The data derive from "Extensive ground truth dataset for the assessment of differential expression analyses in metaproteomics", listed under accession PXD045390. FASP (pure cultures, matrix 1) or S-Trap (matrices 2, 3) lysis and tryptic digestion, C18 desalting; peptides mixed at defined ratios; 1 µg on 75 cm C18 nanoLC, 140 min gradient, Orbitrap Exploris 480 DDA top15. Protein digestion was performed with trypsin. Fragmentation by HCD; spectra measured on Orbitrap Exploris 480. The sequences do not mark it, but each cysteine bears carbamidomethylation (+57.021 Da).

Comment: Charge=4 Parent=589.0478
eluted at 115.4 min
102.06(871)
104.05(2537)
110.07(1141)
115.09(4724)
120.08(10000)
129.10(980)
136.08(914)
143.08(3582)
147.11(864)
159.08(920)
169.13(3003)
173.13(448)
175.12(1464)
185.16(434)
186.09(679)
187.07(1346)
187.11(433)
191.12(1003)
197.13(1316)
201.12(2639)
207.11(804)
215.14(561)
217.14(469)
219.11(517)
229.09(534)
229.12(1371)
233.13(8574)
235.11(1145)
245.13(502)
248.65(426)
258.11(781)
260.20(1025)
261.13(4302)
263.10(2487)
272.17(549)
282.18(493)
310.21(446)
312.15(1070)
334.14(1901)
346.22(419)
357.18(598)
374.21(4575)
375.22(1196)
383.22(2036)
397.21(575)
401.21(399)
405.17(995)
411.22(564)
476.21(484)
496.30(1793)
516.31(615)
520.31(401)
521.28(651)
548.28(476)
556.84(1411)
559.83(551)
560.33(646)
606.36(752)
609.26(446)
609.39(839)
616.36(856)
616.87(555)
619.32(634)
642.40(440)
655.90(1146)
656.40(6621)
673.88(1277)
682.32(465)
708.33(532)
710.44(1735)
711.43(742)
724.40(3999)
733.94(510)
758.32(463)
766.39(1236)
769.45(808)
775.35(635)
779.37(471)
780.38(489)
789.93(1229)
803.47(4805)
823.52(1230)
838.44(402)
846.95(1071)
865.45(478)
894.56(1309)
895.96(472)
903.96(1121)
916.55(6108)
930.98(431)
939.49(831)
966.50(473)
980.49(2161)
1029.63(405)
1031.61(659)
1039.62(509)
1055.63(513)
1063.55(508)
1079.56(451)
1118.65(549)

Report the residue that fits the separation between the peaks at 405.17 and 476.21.
gap=71.04; residue=alanine (A); residue mass=71.04

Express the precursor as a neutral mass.
Neutral mass = 4 × (m/z − 1.00728) = 2352.162 Da.

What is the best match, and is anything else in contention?
1. AAFDAANNMTDLSHALTILAHR (confidence 0.99)

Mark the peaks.
y1: 175.12
y3: 383.22
y4: 496.30
y4^2+: 248.65
y5: 609.39
y6: 710.44
y7: 823.52
y8: 894.56
y9: 1031.61
y9^2+: 516.31
y10: 1118.65
y10^2+: 559.83
y11^2+: 616.36
y12^2+: 673.88
y13^2+: 724.40
y14^2+: 789.93
y15^2+: 846.95
y16^2+: 903.96
y17^2+: 939.49
b2: 143.08
b4: 405.17
b5: 476.21
b8: 775.35
y15-17^2+: 838.44
y17-17^2+: 930.98
y18-17^2+: 966.50
b8-17: 758.32
a2: 115.09
int(DAA): 258.11
int(AFD): 334.14
M immonium: 104.05
H immonium: 110.07
F immonium: 120.08
y10^2+ iso1: 560.33
Likely also present: M(+15.99)ILFPAIDLK [z=2] - y1 147.11, y2 260.20, b2 261.13, b3 374.21, b4 521.28, y6 656.40, y7 803.47, y8 916.55, y9 1029.63